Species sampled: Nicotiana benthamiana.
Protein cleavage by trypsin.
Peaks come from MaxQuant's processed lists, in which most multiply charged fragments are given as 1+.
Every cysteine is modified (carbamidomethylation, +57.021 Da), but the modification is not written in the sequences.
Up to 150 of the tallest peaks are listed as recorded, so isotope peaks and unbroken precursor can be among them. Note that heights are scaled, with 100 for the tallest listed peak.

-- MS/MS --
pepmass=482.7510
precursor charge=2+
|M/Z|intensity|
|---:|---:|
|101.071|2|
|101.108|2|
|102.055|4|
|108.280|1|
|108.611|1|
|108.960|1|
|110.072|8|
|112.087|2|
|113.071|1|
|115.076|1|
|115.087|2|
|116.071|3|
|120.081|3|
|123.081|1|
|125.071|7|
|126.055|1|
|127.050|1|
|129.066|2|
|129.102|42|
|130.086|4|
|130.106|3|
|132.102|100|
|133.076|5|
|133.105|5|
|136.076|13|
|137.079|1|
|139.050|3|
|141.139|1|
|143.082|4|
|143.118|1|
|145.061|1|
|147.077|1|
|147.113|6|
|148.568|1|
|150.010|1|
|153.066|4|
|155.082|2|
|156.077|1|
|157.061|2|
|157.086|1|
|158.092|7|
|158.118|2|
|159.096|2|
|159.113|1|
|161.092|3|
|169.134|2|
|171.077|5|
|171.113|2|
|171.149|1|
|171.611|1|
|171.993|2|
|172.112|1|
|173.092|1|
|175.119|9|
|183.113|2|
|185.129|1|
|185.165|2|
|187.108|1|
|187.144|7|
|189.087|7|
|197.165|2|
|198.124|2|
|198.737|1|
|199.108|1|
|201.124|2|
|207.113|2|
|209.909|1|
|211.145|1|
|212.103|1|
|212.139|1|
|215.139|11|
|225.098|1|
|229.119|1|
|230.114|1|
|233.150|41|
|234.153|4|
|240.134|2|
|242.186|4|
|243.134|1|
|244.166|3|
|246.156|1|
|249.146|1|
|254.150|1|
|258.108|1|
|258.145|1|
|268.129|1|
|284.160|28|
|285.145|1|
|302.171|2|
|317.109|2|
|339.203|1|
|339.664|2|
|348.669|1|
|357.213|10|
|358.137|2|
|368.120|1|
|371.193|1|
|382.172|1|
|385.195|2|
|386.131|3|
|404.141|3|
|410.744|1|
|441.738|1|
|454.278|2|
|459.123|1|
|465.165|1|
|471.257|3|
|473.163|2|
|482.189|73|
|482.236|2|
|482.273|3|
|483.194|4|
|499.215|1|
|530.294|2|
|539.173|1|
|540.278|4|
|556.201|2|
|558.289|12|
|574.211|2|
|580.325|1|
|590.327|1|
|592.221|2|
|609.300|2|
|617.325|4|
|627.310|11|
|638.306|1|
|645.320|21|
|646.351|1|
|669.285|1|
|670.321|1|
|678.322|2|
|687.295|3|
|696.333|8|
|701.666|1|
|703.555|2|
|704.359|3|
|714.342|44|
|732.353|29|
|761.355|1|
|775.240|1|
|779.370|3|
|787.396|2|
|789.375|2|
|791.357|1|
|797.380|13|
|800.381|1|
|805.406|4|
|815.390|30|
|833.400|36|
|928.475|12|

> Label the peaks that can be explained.
a1: 101.108
int(GS-H2O): 127.050
y1: 132.102
y1 isotope: 133.105
int(GS): 145.061
int(ST-CO): 161.092
int(ST-H2O): 171.077
int(ST): 189.087
int(LD-CO): 201.124
y2-H2O: 215.139
int(LD): 229.119
y2: 233.150
y2 isotope: 234.153
b2: 242.186
y3-H2O: 302.171
int(DGGS): 317.109
b3-H2O: 339.203
b3: 357.213
b5: 471.257
a6: 530.294
b6-H2O: 540.278
b6: 558.289
a7: 617.325
b7-H2O: 627.310
b7: 645.320
a8: 704.359
b8-H2O: 714.342
b8: 732.353
a9: 805.406
b9-H2O: 815.390
b9: 833.400

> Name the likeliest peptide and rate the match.
KLDGGSSSTL, very high

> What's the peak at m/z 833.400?
The ion observed at m/z 833.400 is b9. It represents the first 9 residues (KLDGGSSST), charge 1+.

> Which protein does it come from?
Peptide-N4-(N-acetyl-beta- glucosaminyl)asparagine amidase A-like (LOC104220039, A0A1U7W3D8, Nicotiana sylvestris), residues 501 to 510.

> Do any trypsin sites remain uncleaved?
Yes, 1: after K1.

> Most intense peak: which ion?
The peak at m/z 132.102 belongs to y1, i.e. the last residue (L), charge 1+.